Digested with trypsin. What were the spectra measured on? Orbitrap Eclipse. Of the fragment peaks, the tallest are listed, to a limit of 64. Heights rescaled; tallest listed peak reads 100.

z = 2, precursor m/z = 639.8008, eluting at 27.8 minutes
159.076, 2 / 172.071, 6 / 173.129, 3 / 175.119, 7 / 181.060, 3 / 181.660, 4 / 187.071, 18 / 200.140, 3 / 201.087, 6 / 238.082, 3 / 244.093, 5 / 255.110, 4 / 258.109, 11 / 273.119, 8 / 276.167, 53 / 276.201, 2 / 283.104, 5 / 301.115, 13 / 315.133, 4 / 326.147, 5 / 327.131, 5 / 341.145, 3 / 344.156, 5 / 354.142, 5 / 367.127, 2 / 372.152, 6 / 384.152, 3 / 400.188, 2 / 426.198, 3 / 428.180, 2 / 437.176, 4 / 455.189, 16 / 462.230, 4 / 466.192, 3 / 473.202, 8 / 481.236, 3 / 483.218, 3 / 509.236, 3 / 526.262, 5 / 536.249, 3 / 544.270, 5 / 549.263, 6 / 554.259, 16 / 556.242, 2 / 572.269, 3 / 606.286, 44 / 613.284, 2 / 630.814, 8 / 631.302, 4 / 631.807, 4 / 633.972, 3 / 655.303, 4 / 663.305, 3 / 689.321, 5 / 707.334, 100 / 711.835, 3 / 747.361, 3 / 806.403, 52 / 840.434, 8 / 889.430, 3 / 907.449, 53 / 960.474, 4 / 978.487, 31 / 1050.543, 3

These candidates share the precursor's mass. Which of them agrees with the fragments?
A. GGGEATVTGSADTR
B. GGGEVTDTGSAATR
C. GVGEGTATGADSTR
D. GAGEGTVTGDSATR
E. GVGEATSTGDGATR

It is A, GGGEATVTGSADTR. Count the b and y ions that match: 14 for A, 7 for B, 7 for C, 11 for D and 2 for E.

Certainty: 99%
Ion assignments: y1 = 175.12, y2 = 276.17, y4 = 462.23, y5 = 549.26, y6 = 606.29, y7 = 707.33, y8 = 806.40, y9 = 907.45, y10 = 978.49, b3 = 172.07, b4 = 301.12, b5 = 372.15, b6 = 473.20, b7 = 572.27, y7-H2O = 689.32, y9-H2O = 889.43, y10-H2O = 960.47, y10-NH3++ = 481.24, b4-H2O = 283.10, b5-H2O = 354.14, b6-H2O = 455.19, b8-H2O = 655.30, a4 = 273.12, a5 = 344.16, a7 = 544.27, int(TG) = 159.08, int(GE) = 187.07, int(EA) = 201.09, int(GGE) = 244.09, int(GEA) = 258.11, int(GGEA) = 315.13